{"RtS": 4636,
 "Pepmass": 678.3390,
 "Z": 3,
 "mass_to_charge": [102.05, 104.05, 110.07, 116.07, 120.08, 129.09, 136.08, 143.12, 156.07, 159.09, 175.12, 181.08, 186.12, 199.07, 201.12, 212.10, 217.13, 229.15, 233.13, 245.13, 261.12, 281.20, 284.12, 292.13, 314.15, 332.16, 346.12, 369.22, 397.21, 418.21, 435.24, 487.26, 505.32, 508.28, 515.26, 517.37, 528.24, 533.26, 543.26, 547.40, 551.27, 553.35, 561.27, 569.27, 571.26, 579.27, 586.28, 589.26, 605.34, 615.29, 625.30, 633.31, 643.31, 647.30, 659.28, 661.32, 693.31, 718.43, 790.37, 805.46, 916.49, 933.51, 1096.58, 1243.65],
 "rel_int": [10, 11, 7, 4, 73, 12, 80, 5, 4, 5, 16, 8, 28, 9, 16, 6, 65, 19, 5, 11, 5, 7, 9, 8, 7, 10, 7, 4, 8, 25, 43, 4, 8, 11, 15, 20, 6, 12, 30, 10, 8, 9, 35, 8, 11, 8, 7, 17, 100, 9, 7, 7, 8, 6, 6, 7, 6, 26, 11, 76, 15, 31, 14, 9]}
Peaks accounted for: 175.12: y1 +R, 435.24: y3 +PY, 605.34: y5 +GL, 718.43: y6 +L, 805.46: y7 +S, 933.51: y8 +Q, 1096.58: y9 +Y, 1243.65: y10 +F, 245.13: b2 +MI, 332.16: b3 +S, 661.32: b6 +LSE, 790.37: b7 +E, 418.21: y3-NH3, 916.49: y8-NH3, 314.15: b3-H2O, 643.31: b6-H2O, 201.12: internal-IS, 233.13: internal-PY-CO, 261.12: internal-PY, 292.13: internal-YQ, 346.12: internal-SEE, 104.05: immonium M, 136.08: immonium Y
Assignment: MISLSEEFYQSLGLPYR
Confidence: very strong
Modified residues: none
Chemical formula: C93H141N21O28S
Mass error: -1.2 ppm
Share of listed intensity explained: 50%
Bond coverage: 11 of 16
Residues the ladder does not order: M1-I2, L4-E6, G13-L14, P15-Y16

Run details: Peptides were generated by digestion with trypsin.